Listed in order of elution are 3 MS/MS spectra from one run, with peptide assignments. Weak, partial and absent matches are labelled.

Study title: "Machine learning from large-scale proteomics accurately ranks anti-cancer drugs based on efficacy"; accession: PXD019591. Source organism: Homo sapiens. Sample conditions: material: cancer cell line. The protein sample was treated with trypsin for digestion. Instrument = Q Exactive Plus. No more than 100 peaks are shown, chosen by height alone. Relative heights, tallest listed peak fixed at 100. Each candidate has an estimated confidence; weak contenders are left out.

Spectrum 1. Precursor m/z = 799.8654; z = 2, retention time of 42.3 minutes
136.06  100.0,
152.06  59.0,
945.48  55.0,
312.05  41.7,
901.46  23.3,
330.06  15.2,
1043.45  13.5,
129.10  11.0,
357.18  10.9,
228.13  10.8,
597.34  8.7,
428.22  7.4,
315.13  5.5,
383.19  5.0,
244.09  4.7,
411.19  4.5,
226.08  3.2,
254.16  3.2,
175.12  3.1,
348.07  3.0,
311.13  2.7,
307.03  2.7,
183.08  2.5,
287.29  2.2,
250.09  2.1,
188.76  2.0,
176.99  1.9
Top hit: LNEAQPSTIATS(ph)MR
Probability: 40%
Competing matches: LNEAQPSTIAT(ph)SMR 25%; LNEAQPST(ph)IATSMR 15%; LNEAQPS(ph)TIATSMR 10%
Positional isomers that this scan does not fully resolve.
Fragment ions for the first candidate: y1 = 175.12; b2 = 228.13; int. NEA = 315.13; b3 = 357.18; b4-NH3 = 411.19; y9-H3PO4 = 945.48; y9 = 1043.45

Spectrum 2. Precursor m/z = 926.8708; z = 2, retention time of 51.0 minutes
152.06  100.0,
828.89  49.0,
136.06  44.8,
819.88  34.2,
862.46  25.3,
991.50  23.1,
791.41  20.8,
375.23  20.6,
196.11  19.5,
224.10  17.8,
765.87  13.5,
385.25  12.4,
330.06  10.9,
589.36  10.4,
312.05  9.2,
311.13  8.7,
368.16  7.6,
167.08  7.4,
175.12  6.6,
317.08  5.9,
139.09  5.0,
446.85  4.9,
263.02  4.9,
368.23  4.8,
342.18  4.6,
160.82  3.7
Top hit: GS(ph)PSGGS(ph)TAEASDTLSIR
Probability: 60%
Competing matches: GS(ph)PSGGST(ph)AEASDTLSIR 25%; GSPS(ph)GGS(ph)TAEASDTLSIR 5%
Positional isomers that this scan does not fully resolve.
Fragment ions for the first candidate: y1 = 175.12; b3-H3PO4 = 224.10; b4-H3PO4 = 311.13; b5-H3PO4 = 368.16; y3 = 375.23; y5 = 589.36; y16-H3PO4^2 = 765.87; y8 = 862.46; y9 = 991.50

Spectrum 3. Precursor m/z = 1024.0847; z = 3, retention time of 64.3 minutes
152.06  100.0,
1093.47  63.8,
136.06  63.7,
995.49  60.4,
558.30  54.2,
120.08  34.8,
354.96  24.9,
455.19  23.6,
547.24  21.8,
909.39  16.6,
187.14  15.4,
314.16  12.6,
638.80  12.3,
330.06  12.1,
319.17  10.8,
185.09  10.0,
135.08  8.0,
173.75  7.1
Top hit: TISIDENMEPS(ph)PTGDFYPSPSS(ph)PAAGSR
Probability: 30%
Competing matches: TIS(ph)IDENMEPSPTGDFYPSPSS(ph)PAAGSR 10%; T(ph)ISIDENMEPSPTGDFYPSPSS(ph)PAAGSR 5%
Positional isomers that this scan does not fully resolve.
Fragment ions for the first candidate: F immonium = 120.08; int. PS = 185.09; a2 = 187.14; y7-H3PO4^2 = 314.16; y3 = 319.17; y9^2 = 455.19; y11^2 = 547.24; y6 = 558.30; y9 = 909.39; y11-H3PO4 = 995.49; y11 = 1093.47